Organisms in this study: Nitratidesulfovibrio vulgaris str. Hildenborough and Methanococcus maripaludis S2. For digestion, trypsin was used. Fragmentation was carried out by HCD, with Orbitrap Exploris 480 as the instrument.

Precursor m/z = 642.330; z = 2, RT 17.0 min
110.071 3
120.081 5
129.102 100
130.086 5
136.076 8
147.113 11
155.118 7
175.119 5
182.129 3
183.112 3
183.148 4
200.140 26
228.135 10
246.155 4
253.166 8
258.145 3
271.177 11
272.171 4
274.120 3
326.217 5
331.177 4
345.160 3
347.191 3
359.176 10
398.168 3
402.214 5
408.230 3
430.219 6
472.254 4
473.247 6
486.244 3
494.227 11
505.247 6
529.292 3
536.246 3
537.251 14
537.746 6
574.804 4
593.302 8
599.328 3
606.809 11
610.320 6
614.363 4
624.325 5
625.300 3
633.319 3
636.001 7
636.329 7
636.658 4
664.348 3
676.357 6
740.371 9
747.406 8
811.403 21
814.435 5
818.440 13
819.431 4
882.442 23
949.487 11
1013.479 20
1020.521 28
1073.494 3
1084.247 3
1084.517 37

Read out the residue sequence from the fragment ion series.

The precursor ion (m/z 642.330, charge 2+) has a neutral mass of 1282.645 Da.

y series (read from the C-terminus; start 19.018, water plus a proton):
y1 147.113: +128.095 = K
y3 347.191: +200.078 = a gap, perhaps A + E, or C + P
y4 494.227: +147.036 = M(+15.99)
y5 593.302: +99.075 = V
y6 740.371: +147.069 = F
y7 811.403: +71.032 = A
y8 882.442: +71.039 = A
y9 1013.479: +131.037 = M
y10 1084.517: +71.038 = A
What is left from the last y ion to MH+: 199.14 = a gap, perhaps A + K

Series: b; read from: N-terminus; start: a proton (1.007):
b2 200.140: +199.133 = a gap, perhaps A + K
b3 271.177: +71.037 = A
b4 402.214: +131.037 = M
b5 473.247: +71.033 = A

Combined: [199.133]AMAAFVM(ox)[200.078]K. These steps give only the mass of each gap.

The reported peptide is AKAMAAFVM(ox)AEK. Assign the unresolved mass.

AK accounts for the 199.133 gap (calc. 199.132).
AE accounts for the 200.078 gap (calc. 200.080).
Whole peptide: calculated 1282.641 Da, measured 1282.645.

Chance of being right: 0.99
Explained peaks:
F immonium: 120.081
y1-H2O: 129.102
y1-NH3: 130.086
y1: 147.113
b2-H2O: 182.129
b2-NH3: 183.112
b2: 200.140
b3-H2O: 253.166
y2-H2O: 258.145
b3: 271.177
int AMAA: 345.160
y3: 347.191
b4: 402.214
b5: 473.247
y4: 494.227
y5: 593.302
y11++: 606.809
prec-H2O++: 633.319
y6: 740.371
y7-CH4SO: 747.406
y7: 811.403
y8-CH4SO: 818.440
y8: 882.442
y9-CH4SO: 949.487
y9: 1013.479
y10-CH4SO: 1020.521
y10: 1084.517